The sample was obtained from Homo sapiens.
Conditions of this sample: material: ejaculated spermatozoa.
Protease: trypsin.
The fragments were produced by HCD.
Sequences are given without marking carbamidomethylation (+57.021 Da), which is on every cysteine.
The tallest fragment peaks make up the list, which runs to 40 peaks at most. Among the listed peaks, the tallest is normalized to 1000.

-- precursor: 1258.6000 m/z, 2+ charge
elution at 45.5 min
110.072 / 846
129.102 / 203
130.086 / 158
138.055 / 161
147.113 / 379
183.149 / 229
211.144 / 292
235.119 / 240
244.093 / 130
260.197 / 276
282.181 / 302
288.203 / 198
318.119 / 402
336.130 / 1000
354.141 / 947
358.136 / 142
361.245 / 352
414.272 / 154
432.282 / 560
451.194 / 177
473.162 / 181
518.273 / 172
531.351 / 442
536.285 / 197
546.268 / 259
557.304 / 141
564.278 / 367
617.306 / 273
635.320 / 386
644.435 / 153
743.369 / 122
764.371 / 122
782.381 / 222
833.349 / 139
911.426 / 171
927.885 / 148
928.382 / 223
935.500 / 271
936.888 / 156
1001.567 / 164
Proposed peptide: ESHPLAFECDTLDNNEIVATIK (prob. 0.99)
Bonds covered: 13 of 21
From protein: Sperm acrosome membrane-associated protein 1 (SPACA1, Q9HBV2)
Location: 175-196
Precursor neutral mass: 2515.185 Da
Fragment annotation:
immonium H	110.07
y1-H2O	129.10
y1-NH3	130.09
y1	147.11
PL-CO internal	183.15
PL internal	211.14
HP internal	235.12
NE internal	244.09
y2	260.20
PLA internal	282.18
b3-H2O	336.13
b3	354.14
NNE internal	358.14
y3	361.25
y4-H2O	414.27
y4	432.28
b4	451.19
DNNE internal	473.16
y5	531.35
a5	536.29
b5-H2O	546.27
b5	564.28
b6-H2O	617.31
b6	635.32
y6	644.44
b7-H2O	764.37
b7	782.38
b8	911.43
b16-H2O 2+	927.89
b16-NH3 2+	928.38
b16 2+	936.89
y9	1001.57